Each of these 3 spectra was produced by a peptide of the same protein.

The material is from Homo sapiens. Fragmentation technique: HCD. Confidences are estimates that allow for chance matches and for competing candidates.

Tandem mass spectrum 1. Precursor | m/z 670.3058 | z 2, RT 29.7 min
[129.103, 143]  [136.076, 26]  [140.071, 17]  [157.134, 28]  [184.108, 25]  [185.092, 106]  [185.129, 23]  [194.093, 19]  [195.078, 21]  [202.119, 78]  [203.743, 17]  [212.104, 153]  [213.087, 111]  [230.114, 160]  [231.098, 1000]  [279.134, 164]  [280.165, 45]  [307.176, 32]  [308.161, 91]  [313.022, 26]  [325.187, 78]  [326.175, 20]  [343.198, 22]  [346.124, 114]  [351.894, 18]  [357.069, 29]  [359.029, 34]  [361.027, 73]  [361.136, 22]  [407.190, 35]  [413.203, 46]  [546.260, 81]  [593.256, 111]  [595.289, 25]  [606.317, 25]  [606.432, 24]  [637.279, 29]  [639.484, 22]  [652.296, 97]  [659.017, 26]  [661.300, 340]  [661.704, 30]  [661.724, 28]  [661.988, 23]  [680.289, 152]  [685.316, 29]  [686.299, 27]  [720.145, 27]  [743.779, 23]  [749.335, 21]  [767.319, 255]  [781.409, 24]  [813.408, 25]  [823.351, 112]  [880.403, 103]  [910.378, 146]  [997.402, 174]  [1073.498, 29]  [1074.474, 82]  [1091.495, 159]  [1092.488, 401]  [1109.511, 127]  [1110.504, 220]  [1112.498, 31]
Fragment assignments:
231.098	y2
346.124	y3
637.279	y5
823.351	y7
910.378	y8
997.402	y9
1110.504	y10
230.114	b2
343.198	b3
1109.511	b10
212.104	b2-H2O
213.087	b2-NH3
325.187	b3-H2O
326.175	b3-NH3
413.203	b4-NH3
685.316	b7-H2O
686.299	b7-NH3
813.408	b8-H2O
1091.495	b10-H2O
1092.488	b10-NH3
546.260	b10-H2O^2
202.119	a2
661.300	precursor-H2O^2
361.136	internal SSGE
407.190	internal KYD
136.076	Y immonium
Interpretation: QTLSSGEKYDPD [high, 99%]

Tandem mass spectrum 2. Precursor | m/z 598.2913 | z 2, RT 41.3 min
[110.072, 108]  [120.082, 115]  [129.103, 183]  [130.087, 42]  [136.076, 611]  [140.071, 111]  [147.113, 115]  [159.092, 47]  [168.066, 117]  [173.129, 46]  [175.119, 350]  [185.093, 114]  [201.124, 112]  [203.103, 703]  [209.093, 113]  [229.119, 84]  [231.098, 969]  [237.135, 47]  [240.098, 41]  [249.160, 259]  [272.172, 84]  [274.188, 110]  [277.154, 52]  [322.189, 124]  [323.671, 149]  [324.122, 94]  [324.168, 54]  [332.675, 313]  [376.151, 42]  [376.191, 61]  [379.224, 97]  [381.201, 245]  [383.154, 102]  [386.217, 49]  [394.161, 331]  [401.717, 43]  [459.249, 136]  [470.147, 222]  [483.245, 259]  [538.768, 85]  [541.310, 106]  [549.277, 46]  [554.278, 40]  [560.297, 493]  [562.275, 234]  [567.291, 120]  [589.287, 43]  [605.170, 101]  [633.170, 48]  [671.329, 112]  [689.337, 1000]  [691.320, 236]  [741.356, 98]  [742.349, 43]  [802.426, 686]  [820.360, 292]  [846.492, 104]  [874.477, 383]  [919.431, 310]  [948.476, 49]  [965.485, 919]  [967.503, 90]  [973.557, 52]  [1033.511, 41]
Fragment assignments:
175.119	y1
322.189	y2
459.249	y3
560.297	y4
689.337	y5
802.426	y6
401.717	y6^2
965.485	y7
483.245	y7^2
231.098	b2
394.161	b3
671.329	y5-H2O
948.476	y7-NH3
538.768	y8-H2O^2
376.151	b3-H2O
203.103	a2
589.287	precursor-H2O^2
249.160	internal YL-CO
277.154	internal YL
110.072	H immonium
120.082	F immonium
136.076	Y immonium
Interpretation: TEYLETHFR [high, 99%]

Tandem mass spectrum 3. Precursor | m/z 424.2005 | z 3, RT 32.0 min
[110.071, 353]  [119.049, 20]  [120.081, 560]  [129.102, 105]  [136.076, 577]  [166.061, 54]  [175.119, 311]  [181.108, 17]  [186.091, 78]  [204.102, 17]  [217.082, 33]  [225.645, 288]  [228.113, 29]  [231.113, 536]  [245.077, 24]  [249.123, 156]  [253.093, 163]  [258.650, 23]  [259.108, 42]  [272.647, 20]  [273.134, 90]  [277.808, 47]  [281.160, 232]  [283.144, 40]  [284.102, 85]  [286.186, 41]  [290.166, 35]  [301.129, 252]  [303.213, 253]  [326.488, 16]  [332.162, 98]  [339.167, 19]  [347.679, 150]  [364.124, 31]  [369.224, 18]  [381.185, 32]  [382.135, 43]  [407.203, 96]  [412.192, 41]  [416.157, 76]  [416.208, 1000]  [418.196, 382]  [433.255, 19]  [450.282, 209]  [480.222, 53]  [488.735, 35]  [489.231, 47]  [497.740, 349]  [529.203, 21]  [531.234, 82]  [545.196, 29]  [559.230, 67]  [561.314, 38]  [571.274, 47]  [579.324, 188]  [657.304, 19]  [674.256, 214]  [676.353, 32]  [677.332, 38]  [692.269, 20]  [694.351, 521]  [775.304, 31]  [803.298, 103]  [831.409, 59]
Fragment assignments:
175.119	y1
303.213	y2
450.282	y3
225.645	y3^2
579.324	y4
290.166	y4^2
694.351	y5
347.679	y5^2
831.409	y6
416.208	y6^2
277.808	y6^3
497.740	y7^2
332.162	y7^3
571.274	y8^2
381.185	y8^3
692.269	b5
286.186	y2-NH3
433.255	y3-NH3
561.314	y4-H2O
281.160	y4-H2O^2
339.167	y5-NH3^2
407.203	y6-H2O^2
488.735	y7-H2O^2
489.231	y7-NH3^2
259.108	b2-H2O
559.230	b4-H2O
674.256	b5-H2O
803.298	b6-H2O
249.123	a2
418.196	precursor-H2O^3
217.082	internal DE-CO
245.077	internal DE
253.093	internal HD
273.134	internal YH-CO
301.129	internal YH
364.124	internal HDE-H2O
382.135	internal HDE
416.157	internal YHD
529.203	internal HDEF
545.196	internal YHDE
110.071	H immonium
120.081	F immonium
136.076	Y immonium
Interpretation: EFYHDEFKR [high, 99%]

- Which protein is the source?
  Gigaxonin (GAN, Q9H2C0).

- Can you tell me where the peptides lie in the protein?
  TEYLETHFR (154-162), QTLSSGEKYDPD (339-350), EFYHDEFKR (493-501).

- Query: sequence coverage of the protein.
  30 of 597 residues; coverage 5%.